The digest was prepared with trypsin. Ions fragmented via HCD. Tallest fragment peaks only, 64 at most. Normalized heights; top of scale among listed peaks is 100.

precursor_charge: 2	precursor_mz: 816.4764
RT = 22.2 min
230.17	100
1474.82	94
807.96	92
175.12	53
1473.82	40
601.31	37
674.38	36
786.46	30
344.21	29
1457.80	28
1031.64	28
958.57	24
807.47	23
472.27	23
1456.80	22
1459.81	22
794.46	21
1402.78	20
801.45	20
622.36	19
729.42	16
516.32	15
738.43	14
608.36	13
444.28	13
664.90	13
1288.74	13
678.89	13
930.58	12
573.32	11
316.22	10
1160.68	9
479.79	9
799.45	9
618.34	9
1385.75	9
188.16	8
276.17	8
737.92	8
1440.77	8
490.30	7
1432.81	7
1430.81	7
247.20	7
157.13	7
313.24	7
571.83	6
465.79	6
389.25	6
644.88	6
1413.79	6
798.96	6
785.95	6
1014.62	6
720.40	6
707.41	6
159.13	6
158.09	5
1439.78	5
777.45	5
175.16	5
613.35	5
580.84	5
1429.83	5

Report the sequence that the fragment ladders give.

The precursor, m/z 816.4764 with charge state 2+, has neutral mass 1630.938 Da.

In the y series, reading runs from the C-terminus and begins at water plus a proton (19.018):
y1 175.12: +156.10 = R
y2 276.17: +101.05 = T
y3 389.25: +113.08 = L/I
y4 490.30: +101.05 = T
y6 674.38: +184.08 = a gap consistent with P + S
y7 1031.64: +357.26 = K(+229.16)
y8 1160.68: +129.04 = E
y9 1288.74: +128.06 = Q
The last y ion falls 343.21 short of MH+, which corresponds to N with the terminal +229.16

Series: b; read from: N-terminus; start: a proton (1.007):
b1 344.21: +343.20 = N with the terminal +229.16
b2 472.27: +128.06 = Q
b3 601.31: +129.04 = E
b4 958.57: +357.26 = K(+229.16)

What the steps support is [TMT6plex]-NQEK[TMT6plex]<gap 184.08>TLTR; they leave the rest open. Each L may be isoleucine.

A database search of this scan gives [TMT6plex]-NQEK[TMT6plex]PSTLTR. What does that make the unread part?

184.08 Da is PS, whose residues add up to 184.085.
Total: 1630.941 Da calculated, 1630.938 Da from the precursor.

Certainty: 0.99
Peak annotations:
| m/z | ion |
|---|---|
| 175.12 | y1 |
| 276.17 | y2 |
| 389.25 | y3 |
| 490.30 | y4 |
| 674.38 | y6 |
| 1031.64 | y7 |
| 516.32 | y7^2 |
| 1160.68 | y8 |
| 580.84 | y8^2 |
| 1288.74 | y9 |
| 644.88 | y9^2 |
| 344.21 | b1 |
| 472.27 | b2 |
| 601.31 | b3 |
| 958.57 | b4 |
| 571.83 | b6^2 |
| 622.36 | b7^2 |
| 678.89 | b8^2 |
| 729.42 | b9^2 |
| 158.09 | y1-17 |
| 1014.62 | y7-17 |
| 613.35 | b7-18^2 |
| 316.22 | a1 |
| 444.28 | a2 |
| 573.32 | a3 |
| 930.58 | a4 |
| 807.47 | precursor-18^2 |
| 807.96 | precursor-17^2 |
| 230.17 | whole tag |